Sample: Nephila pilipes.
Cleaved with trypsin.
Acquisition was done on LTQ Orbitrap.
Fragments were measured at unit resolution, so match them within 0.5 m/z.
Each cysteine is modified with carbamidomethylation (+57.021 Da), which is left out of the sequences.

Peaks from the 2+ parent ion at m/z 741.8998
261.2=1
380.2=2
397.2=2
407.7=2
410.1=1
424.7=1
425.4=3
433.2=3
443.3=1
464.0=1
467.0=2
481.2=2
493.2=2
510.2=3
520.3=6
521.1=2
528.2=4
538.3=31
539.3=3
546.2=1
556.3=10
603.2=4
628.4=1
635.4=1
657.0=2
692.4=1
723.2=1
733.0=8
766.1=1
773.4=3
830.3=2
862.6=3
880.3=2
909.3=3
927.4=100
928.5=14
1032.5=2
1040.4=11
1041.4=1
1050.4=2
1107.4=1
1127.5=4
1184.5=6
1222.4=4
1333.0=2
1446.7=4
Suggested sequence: LGGAGSLPGGLGLGDGGK
Conf.: almost certain
Mass error: +0.8 ppm
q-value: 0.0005
Protein: Uncharacterized protein (NPIL_72651, A0A8X6JY26)
Residues: 312-329
Measured neutral mass: 1481.785 Da
Order not shown by the fragments: L1-A4, G10-L11, G14-D15, G16-K18
Ion assignments: 433.2 = y5, 538.3 = b7-H2O, 539.3 = b7-H2O iso1, 546.2 = y6, 556.3 = b7, 603.2 = y7, 733.0 = parent-H2O 2+, 773.4 = y9, 830.3 = y10, 862.6 = b11-H2O, 880.3 = b11, 927.4 = y11, 928.5 = y11 iso1, 1040.4 = y12, 1041.4 = y12 iso1, 1050.4 = b13, 1127.5 = y13, 1184.5 = y14, 1222.4 = b15